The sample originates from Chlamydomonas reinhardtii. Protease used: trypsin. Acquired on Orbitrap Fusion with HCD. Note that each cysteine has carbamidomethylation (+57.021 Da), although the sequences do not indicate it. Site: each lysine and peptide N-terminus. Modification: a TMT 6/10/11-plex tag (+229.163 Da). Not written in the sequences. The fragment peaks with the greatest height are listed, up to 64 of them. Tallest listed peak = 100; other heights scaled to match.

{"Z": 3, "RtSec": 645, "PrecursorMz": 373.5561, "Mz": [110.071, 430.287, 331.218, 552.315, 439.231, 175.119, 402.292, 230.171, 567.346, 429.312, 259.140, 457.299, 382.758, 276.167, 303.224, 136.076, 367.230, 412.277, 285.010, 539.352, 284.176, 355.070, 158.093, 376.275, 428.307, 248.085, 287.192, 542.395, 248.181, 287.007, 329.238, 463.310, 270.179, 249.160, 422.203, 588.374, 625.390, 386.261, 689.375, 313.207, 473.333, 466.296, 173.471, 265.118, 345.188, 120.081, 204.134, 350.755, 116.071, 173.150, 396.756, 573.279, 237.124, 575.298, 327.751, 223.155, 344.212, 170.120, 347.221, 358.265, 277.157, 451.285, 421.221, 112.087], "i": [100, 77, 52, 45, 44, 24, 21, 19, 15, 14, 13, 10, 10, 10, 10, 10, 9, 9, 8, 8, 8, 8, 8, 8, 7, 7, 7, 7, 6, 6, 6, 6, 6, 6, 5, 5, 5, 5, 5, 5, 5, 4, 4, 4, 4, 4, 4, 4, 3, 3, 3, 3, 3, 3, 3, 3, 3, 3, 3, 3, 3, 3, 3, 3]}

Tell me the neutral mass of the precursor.
Multiplying (m/z − 1.00728) by 3 gives a neutral mass of 1117.646 Da.

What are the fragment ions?
175.119 y1; 276.167 y2; 439.231 y3; 552.315 y4; 689.375 y5; 345.188 y5++; 331.218 b1; 430.287 b2; 567.346 b3; 284.176 b3++; 158.093 y1-NH3; 259.140 y2-NH3; 421.221 y3-H2O; 422.203 y3-NH3; 412.277 b2-H2O; 303.224 a1; 402.292 a2; 539.352 a3; 237.124 YT-CO internal; 249.160 LY-CO internal; 265.118 YT internal; 277.157 LY internal; 110.071 H immonium; 112.087 R-NH3 immonium; 136.076 Y immonium; 230.171 cleaved tag

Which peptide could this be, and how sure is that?
TVHLYTR
Confidence: very strong

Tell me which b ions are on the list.
b1, b2 and b3.

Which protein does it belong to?
Intraflagellar transport protein 122 homolog (IFT122, H9CTG6), residues 244 to 250.